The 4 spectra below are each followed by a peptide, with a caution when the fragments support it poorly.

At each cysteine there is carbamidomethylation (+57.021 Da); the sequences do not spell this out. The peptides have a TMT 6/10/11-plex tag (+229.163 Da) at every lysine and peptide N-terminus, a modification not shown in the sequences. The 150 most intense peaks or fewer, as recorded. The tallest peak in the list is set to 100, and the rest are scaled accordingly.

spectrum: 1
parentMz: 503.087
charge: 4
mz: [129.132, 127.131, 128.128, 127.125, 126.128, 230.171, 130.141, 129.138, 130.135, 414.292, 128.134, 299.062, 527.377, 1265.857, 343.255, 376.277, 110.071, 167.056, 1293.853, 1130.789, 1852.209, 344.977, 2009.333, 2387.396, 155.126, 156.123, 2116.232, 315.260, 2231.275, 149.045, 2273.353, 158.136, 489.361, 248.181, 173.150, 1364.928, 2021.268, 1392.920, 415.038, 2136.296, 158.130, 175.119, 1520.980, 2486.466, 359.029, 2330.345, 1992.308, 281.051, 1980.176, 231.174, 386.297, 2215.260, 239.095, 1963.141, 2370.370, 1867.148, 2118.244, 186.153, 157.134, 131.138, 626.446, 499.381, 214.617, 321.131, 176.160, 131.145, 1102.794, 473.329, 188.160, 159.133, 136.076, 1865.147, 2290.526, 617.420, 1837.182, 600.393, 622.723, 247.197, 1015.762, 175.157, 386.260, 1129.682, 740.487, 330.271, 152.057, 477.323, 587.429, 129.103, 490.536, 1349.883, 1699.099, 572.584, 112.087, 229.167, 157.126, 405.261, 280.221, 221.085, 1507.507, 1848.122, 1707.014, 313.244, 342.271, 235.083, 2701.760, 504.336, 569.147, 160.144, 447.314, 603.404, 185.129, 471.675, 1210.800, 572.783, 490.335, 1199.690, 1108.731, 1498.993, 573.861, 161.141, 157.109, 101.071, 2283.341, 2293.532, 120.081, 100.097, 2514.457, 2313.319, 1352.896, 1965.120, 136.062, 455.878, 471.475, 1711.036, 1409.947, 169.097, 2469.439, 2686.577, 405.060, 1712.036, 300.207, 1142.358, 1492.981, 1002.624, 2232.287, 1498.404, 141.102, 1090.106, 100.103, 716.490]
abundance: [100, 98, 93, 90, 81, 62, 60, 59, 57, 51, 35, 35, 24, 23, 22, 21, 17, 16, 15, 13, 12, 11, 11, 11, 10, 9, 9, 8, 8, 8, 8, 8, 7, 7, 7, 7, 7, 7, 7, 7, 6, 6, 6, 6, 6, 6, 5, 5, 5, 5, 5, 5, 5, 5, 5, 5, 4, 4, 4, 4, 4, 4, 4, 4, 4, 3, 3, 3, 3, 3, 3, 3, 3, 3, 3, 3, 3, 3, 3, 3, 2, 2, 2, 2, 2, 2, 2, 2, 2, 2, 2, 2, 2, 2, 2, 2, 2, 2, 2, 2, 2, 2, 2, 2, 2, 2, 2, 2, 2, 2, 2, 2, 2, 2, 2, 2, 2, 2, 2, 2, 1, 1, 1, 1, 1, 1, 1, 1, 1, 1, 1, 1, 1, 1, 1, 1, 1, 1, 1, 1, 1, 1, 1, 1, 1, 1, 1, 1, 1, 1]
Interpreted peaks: y1 +K at 376.277, y2 +L at 489.361, y3 +Q at 617.420, y4 +V at 716.490, b1 +K at 587.429, b4 +KVS at 1130.789, b5 +Y at 1293.853, b6 +V at 1392.920, b7 +Q at 1520.980, y3-17 at 600.393, a3 at 1015.762, a4 at 1102.794, a5 at 1265.857, a6 at 1364.928, a7 at 1492.981, precursor at 2009.333, imm Q at 101.071, imm Y at 136.076, cleaved tag at 230.171, tag reporter at 126.128, tag reporter at 127.125, tag reporter at 127.131, tag reporter at 128.128, tag reporter at 128.134, tag reporter at 129.132, tag reporter at 129.138, tag reporter at 130.135, tag reporter at 130.141, tag reporter at 131.138, tag reporter at 131.145, cleaved tag 13C at 231.174
Likeliest peptide: KKVSYVQLK
Confidence: 0.90
Mods: only the fixed ones; Calculated monoisotopic mass: 2008.3220 Da; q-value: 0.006; Taxon: Homo sapiens; Residues whose order the peaks leave open: K2-S4

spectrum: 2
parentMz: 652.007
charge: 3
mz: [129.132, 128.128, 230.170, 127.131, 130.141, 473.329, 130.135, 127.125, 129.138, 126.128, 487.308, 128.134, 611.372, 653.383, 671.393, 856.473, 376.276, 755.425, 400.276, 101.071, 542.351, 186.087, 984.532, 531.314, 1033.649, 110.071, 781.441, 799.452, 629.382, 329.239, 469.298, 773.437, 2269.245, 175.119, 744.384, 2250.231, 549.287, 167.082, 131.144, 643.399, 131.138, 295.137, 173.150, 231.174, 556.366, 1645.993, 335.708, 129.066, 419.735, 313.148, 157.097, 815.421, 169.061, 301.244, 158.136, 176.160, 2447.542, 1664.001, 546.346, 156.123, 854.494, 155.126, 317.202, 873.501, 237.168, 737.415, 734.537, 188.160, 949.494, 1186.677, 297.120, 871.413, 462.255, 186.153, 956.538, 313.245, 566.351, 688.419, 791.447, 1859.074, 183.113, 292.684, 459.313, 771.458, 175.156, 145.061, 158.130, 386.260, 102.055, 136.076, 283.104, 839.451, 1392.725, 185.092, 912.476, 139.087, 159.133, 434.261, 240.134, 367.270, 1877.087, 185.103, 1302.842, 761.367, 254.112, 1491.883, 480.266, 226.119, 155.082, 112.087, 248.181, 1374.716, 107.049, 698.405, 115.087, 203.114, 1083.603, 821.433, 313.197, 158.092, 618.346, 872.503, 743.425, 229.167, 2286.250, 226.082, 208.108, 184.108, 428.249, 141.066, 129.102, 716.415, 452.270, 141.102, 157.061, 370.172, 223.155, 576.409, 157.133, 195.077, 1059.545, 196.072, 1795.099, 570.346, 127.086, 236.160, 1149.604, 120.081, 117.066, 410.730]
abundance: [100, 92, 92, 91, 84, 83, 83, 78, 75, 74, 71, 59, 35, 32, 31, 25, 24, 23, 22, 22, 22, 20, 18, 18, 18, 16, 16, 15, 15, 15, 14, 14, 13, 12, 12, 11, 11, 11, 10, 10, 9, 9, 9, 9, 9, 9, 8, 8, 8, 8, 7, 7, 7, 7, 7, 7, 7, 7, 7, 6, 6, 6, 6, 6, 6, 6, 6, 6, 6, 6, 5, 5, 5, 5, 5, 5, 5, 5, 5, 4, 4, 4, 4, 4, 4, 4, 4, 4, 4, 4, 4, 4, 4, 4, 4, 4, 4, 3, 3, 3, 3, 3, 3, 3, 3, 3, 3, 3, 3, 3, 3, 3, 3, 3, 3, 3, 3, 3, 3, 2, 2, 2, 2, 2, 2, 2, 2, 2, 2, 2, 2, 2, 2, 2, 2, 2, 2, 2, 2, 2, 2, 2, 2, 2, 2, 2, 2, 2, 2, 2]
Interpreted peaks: y1 +K at 376.276, y2 +P at 473.329, y2^2 at 237.168, y6 at 871.413, b1 +V at 329.239, b2 +A at 400.276, b3 +S at 487.308, b5 +PS at 671.393, b6 +Q at 799.452, b7 +G at 856.473, b8 +Q at 984.532, b9 +V at 1083.603, y3-98 at 542.351, y4-98 at 629.382, y5-98 at 716.415, y6-98 at 773.437, y7-98 at 872.503, b3-18 at 469.298, b4-18 at 566.351, b6-18 at 781.441, b7-17 at 839.451, a1 at 301.244, a3 at 459.313, a5 at 643.399, a6 at 771.458, a8 at 956.538, internal PSQG at 370.172, imm Q at 101.071, cleaved tag at 230.170, tag reporter at 126.128, tag reporter at 127.125, tag reporter at 127.131, tag reporter at 128.128, tag reporter at 128.134, tag reporter at 129.132, tag reporter at 129.138, tag reporter at 130.135, tag reporter at 130.141, tag reporter at 131.138, tag reporter at 131.144, cleaved tag 13C at 231.174
Likeliest peptide: VASPSQGQVGSSS[Phospho]PK
Confidence: 0.95
Mods: phosphorylation on S13; Calculated monoisotopic mass: 1952.9974 Da; Taxon: Homo sapiens; Residues whose order the peaks leave open: P4-S5, G10-S13

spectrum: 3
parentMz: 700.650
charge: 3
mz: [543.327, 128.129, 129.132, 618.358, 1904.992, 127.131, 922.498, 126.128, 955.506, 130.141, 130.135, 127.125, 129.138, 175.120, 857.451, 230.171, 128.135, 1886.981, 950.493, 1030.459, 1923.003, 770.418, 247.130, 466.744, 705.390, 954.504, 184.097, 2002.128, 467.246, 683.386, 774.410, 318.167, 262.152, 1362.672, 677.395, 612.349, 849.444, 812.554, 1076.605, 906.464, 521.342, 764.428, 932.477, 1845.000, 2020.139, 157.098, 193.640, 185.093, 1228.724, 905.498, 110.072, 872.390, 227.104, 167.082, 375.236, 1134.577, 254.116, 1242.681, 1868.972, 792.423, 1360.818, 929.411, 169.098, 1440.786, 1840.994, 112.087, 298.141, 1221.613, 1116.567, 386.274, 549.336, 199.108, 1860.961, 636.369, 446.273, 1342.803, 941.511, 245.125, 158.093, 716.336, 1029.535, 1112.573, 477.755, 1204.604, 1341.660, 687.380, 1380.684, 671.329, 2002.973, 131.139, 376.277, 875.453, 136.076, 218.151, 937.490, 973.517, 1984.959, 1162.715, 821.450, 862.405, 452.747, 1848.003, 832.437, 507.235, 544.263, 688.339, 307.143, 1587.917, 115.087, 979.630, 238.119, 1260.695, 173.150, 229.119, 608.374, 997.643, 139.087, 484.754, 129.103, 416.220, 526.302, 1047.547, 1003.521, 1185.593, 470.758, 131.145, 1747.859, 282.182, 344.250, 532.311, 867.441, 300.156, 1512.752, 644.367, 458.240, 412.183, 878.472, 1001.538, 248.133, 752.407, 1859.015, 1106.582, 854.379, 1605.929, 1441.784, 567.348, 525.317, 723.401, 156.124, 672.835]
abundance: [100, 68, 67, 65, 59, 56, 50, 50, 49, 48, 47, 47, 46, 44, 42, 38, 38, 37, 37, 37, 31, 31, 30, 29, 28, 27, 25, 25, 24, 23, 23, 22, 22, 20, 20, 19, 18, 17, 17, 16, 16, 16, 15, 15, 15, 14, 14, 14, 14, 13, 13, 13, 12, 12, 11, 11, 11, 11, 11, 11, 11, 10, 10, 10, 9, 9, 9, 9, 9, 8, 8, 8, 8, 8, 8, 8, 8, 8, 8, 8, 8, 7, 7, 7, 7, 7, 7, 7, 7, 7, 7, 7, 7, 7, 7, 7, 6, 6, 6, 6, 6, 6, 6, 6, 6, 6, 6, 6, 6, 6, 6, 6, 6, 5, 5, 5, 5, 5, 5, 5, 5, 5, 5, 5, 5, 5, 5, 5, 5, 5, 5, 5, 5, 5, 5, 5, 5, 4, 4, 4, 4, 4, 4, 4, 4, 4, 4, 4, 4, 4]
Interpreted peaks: y1 +R at 175.120, y2 +S at 262.152, y3 +L at 375.236, y4 +A at 446.273, y5 +P at 543.327, b1 +R at 386.274, b1^2 at 193.640, b2 +Y at 549.336, b3 +S[Phospho] at 716.336, y1-17 at 158.093, y2-17 at 245.125, y5-18 at 525.317, y5-17 at 526.302, y6-98 at 612.349, y7-98 at 683.386, y8-98 at 770.418, y9-98 at 857.451, y10-98 at 954.504, y10-98^2 at 477.755, y12-98 at 1112.573, b2-17 at 532.311, b3-98 at 618.358, b4-98 at 705.390, b5-98 at 792.423, b5-18 at 872.390, b6-98 at 849.444, b6-18 at 929.411, b7-98 at 950.493, b7-18 at 1030.459, b8-98 at 1047.547, b9-98 at 1134.577, b10-98 at 1221.613, a2 at 521.342, a3 at 688.339, internal PS-28 at 157.098, internal PS-18 at 167.082, internal PA at 169.098, internal PS at 185.093, internal TP at 199.108, internal PAL at 282.182, imm R-17 at 112.087, imm Y at 136.076, cleaved tag at 230.171, tag reporter at 126.128, tag reporter at 127.125, tag reporter at 127.131, tag reporter at 128.129, tag reporter at 128.135, tag reporter at 129.132, tag reporter at 129.138, tag reporter at 130.135, tag reporter at 130.141, tag reporter at 131.139, tag reporter at 131.145
Likeliest peptide: RYS[Phospho]SSGTPSSAS[Phospho]PALSR
Confidence: 0.35
Also possible: RYSS[Phospho]SGTPSSAS[Phospho]PALSR - 0.30; RYSSS[Phospho]GTPSSAS[Phospho]PALSR - 0.30
The doubt is over which residue is modified.
Taxon: Homo sapiens

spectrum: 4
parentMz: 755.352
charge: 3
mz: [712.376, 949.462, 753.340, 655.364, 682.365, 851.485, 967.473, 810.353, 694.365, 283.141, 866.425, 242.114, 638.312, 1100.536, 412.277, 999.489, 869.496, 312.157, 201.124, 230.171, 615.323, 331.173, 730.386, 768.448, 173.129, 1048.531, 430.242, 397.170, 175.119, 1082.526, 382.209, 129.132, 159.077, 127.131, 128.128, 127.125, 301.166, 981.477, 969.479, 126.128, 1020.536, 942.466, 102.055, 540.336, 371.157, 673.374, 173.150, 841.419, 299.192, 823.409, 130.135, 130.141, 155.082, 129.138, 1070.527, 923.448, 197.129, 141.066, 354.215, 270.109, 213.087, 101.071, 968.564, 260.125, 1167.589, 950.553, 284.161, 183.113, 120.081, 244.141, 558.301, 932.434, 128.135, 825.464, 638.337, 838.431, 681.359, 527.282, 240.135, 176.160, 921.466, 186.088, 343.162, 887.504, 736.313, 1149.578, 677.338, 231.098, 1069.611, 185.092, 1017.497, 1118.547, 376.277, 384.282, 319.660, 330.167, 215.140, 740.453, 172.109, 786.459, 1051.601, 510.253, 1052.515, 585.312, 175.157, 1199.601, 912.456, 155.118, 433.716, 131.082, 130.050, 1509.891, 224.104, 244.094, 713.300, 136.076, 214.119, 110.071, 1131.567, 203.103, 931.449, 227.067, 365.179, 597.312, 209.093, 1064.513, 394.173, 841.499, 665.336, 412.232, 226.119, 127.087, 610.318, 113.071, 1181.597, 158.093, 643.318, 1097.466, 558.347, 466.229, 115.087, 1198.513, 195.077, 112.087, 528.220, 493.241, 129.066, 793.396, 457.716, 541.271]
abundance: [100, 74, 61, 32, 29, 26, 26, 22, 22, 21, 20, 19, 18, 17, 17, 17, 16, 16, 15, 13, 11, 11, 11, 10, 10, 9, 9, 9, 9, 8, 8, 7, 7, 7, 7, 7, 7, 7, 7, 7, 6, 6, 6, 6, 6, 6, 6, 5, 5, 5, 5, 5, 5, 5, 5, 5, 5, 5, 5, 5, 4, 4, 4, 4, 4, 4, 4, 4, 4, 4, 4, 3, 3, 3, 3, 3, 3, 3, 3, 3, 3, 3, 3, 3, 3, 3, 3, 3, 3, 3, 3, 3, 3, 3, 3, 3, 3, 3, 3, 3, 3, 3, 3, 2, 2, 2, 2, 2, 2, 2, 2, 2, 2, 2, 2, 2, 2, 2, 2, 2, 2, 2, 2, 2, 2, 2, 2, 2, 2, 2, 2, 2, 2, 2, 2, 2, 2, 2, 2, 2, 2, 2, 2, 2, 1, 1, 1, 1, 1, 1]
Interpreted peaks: y1 +R at 175.119, y4 +VSS[Phospho] at 528.220, y6 +GQ at 713.300, y7 +P at 810.353, y10 +GTE at 1097.466, y11 +T at 1198.513, b1 +S[Phospho] at 397.170, b2 +I at 510.253, b3 +Q at 638.312, b4 +D at 753.340, b5 +L at 866.425, b6 +T at 967.473, b8 +VT at 1167.589, y1-17 at 158.093, y2-98 at 244.141, y3-98 at 331.173, y4-98 at 430.242, y5-98 at 558.301, y6-98 at 615.323, y7-98 at 712.376, y8-98 at 841.419, y9-98 at 942.466, y10-98 at 999.489, y11-98 at 1100.536, y12-98 at 1199.601, b2-98 at 412.277, b3-98 at 540.336, b4-98 at 655.364, b4-17 at 736.313, b5-98 at 768.448, b6-98 at 869.496, b6-18 at 949.462, b7-98 at 968.564, b7-18 at 1048.531, b8-98 at 1069.611, b8-18 at 1149.578, a3 at 610.318, a5 at 838.431, internal PG-28 at 127.087, internal TG-28 at 131.082, internal TG-18 at 141.066, internal PG at 155.082, internal TG at 159.077, internal TV-28 at 173.129, internal TV-18 at 183.113, internal GQ at 186.088, internal LT-18 at 197.129, internal TV at 201.124, internal TE-28 at 203.103, internal TE-18 at 213.087, internal LT at 215.140, internal TE at 231.098, internal TGT-18 at 242.114, internal QD at 244.094, internal TGT at 260.125, internal PGQ at 283.141, internal DLT-18 at 312.157, internal DLT at 330.167, internal PGQV at 382.209, imm Q at 101.071, imm E at 102.055, imm R-17 at 112.087, cleaved tag at 230.171, tag reporter at 126.128, tag reporter at 127.125, tag reporter at 127.131, tag reporter at 128.128, tag reporter at 128.135, tag reporter at 129.132, tag reporter at 129.138, tag reporter at 130.135, tag reporter at 130.141
Likeliest peptide: S[Phospho]IQDLTVTGTEPGQVSS[Phospho]R
Confidence: 0.80
Also possible: S[Phospho]IQDLTVTGTEPGQVS[Phospho]SR - 0.15
The doubt is over which residue is modified.
Taxon: Homo sapiens

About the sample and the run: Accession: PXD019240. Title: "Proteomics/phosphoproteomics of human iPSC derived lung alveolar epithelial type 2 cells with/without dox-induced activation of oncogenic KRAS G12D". The sample is from Homo sapiens. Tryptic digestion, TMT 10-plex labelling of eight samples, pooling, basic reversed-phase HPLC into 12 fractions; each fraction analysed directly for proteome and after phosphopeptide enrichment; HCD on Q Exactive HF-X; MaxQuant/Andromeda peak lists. The proteins had been digested by trypsin. The peptides were measured on Q Exactive HF-X. Fragments with a clear isotope pattern were recalculated as singly charged ions.